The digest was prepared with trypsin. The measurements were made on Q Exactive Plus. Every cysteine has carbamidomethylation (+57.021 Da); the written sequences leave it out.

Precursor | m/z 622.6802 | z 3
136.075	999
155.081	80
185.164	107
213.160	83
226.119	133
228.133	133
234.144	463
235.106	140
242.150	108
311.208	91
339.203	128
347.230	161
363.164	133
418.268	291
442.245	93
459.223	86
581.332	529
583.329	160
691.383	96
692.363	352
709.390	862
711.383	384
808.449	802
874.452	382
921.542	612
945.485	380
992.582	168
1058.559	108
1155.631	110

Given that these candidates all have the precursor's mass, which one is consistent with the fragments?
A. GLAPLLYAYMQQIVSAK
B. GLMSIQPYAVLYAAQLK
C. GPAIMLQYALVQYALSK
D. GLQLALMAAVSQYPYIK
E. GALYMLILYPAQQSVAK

GPAIMLQYALVQYALSK, choice C. Per candidate, the matched b and y ions number 2 for A, 0 for B, 17 for C, 1 for D and 1 for E.

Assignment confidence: confident, 99%
Peak labels: imm. Y = 136.075, y6 = 709.390, y7 = 808.449, y8 = 921.542, y5 = 581.332, y2 = 234.144, b7 = 711.383, b8 = 874.452, b9 = 945.485, y6-NH3 = 692.363, y4 = 418.268, y9 = 992.582, y3 = 347.230, b6 = 583.329, internal-YA = 235.106, internal-VQ = 228.133, b3 = 226.119, internal-QYA = 363.164, b4 = 339.203, y10 = 1155.631, b10 = 1058.559, internal-LQ = 242.150, internal-LV-CO = 185.164, y6-H2O = 691.383, a4 = 311.208, internal-LV = 213.160, b2 = 155.081